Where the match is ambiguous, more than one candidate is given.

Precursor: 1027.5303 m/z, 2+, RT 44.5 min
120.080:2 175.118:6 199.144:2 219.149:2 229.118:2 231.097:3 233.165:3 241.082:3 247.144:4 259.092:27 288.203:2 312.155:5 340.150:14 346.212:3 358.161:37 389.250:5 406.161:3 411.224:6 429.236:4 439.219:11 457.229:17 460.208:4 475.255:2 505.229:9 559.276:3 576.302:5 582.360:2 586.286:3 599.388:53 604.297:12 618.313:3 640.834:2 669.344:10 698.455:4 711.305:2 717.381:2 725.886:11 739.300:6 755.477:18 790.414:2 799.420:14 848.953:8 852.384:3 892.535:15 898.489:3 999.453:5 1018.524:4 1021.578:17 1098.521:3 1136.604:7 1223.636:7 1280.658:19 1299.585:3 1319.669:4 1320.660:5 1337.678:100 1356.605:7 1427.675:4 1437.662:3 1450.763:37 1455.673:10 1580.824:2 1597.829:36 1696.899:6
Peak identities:
y1 175.118
y2 288.203
y3 389.250
y5 599.388
y6 698.455
y7 755.477
y8 892.535
y9 1021.578
y10 1136.604
y11 1223.636
y12 1280.658
y12 2+ 640.834
y13 1337.678
y13 2+ 669.344
y14 1450.763
y14 2+ 725.886
y15 1597.829
y15 2+ 799.420
y16 1696.899
y16 2+ 848.953
y17 2+ 898.489
b2 259.092
b3 358.161
b4 457.229
b5 604.297
b6 717.381
b12 1299.585
b13 1356.605
b14 1455.673
y5-NH3 582.360
y13-H2O 1319.669
y13-NH3 1320.660
y15-H2O 2+ 790.414
b2-H2O 241.082
b3-H2O 340.150
b4-H2O 439.219
b5-H2O 586.286
b14-H2O 1437.662
a2 231.097
a4 429.236
a5 576.302
a14 1427.675
prec-H2O 2+ 1018.524
int. VV 199.144
int. VF-CO 219.149
int. EV 229.118
int. VF 247.144
int. VVF 346.212
int. EVVF 475.255
Imm-F 120.080
Suggested sequence: EEVVFIGGSDEHGVPITLR
P(correct): 0.99
Also possible: none in contention
Modified residues: none | Formula: C91H144N24O30 | Calculated monoisotopic mass: 2053.0480 Da | Backbone bonds with an ion: 16 of 18 | Protein match: Methionine--tRNA ligase (metG, A0A2M8TIC0) | Species: Prevotella intermedia | Order not fixed by the main ion series: P15-I16

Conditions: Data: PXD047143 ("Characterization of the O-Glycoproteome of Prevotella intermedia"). Species of origin: Prevotella intermedia ATCC 25611 = DSM 20706. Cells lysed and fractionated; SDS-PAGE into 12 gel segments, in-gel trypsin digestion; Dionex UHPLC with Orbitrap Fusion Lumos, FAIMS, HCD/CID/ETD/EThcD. Experimental condition: strain: ATCC 25611. Peptides were produced with trypsin as the protease. Instrument used: Orbitrap Fusion Lumos.